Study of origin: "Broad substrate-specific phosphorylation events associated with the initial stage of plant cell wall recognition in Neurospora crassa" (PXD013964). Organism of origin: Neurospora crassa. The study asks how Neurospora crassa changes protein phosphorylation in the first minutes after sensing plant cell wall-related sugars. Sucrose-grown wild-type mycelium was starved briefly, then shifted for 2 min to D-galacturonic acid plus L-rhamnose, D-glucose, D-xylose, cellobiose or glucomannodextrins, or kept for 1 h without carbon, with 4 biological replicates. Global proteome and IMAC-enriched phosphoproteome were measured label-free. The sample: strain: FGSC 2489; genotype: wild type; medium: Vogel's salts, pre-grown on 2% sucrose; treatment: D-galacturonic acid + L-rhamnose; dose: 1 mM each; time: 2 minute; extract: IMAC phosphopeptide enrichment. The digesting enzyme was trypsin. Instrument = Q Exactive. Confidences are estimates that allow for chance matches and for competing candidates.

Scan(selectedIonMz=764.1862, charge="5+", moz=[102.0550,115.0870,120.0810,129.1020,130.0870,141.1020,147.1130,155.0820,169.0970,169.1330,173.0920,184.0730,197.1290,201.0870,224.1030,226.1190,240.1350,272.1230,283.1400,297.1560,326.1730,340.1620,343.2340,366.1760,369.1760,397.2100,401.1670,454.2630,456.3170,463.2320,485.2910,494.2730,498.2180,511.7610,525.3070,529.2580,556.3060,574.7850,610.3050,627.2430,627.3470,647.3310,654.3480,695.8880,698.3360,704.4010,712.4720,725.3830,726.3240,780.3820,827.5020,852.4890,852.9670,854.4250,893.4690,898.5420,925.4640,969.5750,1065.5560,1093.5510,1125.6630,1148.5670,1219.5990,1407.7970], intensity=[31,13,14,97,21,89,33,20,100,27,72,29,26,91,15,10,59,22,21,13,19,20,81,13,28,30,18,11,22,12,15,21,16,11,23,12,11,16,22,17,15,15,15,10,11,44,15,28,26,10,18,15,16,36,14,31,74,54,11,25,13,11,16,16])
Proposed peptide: AEAEKPVEAPAPAAEEEVKS(+79.97)PGAAPANGVAADQKLPVK, 99%
Calculated monoisotopic mass: 3815.8983 Da; Error: -1.0 ppm; Explained intensity: 80%; Bond coverage: 18 of 37; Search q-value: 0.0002; Source protein: Translation initiation factor 4B (NCU00457, Q7RXY7); Protein positions: 412-449; Organism: Neurospora crassa; Neutral mass: 3815.895 Da; Order not fixed by the main ion series: A1-E2, P6-V7, P12-A24, P25-N27, G28-V29, Q33-K34, P36-V37
Interpreted peaks: 102.0550 imm(E), 129.1020 y1-18, 130.0870 y1-17, 141.1020 int AP-28, 147.1130 y1, 155.0820 int PG, 169.0970 int AP, 169.1330 int PV-28, 173.0920 a2, 197.1290 int PV, 201.0870 b2, 226.1190 int PGA, 240.1350 int APA, 272.1230 b3, 283.1400 int PAN, 297.1560 int PGAA, 326.1730 int PVE, 340.1620 int PANG, 343.2340 y3, 369.1760 int EAPA, 397.2100 int PVEA, 401.1670 b4, 454.2630 int EKPV, 456.3170 y4, 463.2320 b9^2, 485.2910 y9^2, 498.2180 int PAAEE, 511.7610 b10^2, 529.2580 b5, 695.8880 y14-17^2, 704.4010 y14^2, 712.4720 y6, 725.3830 b7, 827.5020 y7, 854.4250 b8, 898.5420 y8, 925.4640 b9, 969.5750 y9, 1065.5560 a11, 1093.5510 b11, 1125.6630 y11, 1407.7970 y14